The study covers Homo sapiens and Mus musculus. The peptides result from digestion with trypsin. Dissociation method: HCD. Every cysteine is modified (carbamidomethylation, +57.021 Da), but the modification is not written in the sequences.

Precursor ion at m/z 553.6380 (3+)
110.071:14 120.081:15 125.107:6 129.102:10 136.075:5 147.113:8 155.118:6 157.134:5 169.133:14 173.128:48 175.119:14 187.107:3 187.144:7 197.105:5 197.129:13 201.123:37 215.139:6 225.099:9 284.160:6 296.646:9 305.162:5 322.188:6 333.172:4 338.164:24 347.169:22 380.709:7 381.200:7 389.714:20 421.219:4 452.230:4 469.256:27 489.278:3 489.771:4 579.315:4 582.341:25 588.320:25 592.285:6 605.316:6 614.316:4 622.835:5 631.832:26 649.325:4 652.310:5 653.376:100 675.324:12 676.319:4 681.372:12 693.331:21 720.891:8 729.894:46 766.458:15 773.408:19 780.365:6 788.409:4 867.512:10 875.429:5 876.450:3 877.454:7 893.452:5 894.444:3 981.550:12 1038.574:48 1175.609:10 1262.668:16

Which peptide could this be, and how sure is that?
1. LSPVSHGNTIALFFR	very high, 99%

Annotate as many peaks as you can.
110.07 -> Imm-H | 120.08 -> Imm-F | 169.13 -> internal-PV-CO | 173.13 -> a2 | 175.12 -> y1 | 187.11 -> internal-VS | 187.14 -> internal-TI-CO | 197.11 -> internal-SH-CO | 197.13 -> internal-PV | 201.12 -> b2 | 215.14 -> internal-TI | 225.10 -> internal-SH | 284.16 -> internal-SPV | 305.16 -> y2-NH3 | 322.19 -> y2 | 421.22 -> internal-PVSH | 452.23 -> y3-NH3 | 469.26 -> y3 | 579.32 -> y10-H2O^2 | 582.34 -> y4 | 588.32 -> y10^2 | 592.29 -> internal-PVSHGN | 622.84 -> y11-H2O^2 | 631.83 -> y11^2 | 653.38 -> y5 | 681.37 -> y12^2 | 720.89 -> y13-H2O^2 | 729.89 -> y13^2 | 766.46 -> y6 | 773.41 -> y14^2 | 867.51 -> y7 | 875.43 -> b9-H2O | 893.45 -> b9 | 981.55 -> y8 | 1038.57 -> y9 | 1262.67 -> y11

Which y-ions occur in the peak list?
y1, y2, y3, y4, y5, y6, y7, y8, y9, y10, y11, y12, y13 and y14.

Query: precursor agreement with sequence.
Computed m/z 553.6386, giving -1.1 ppm error.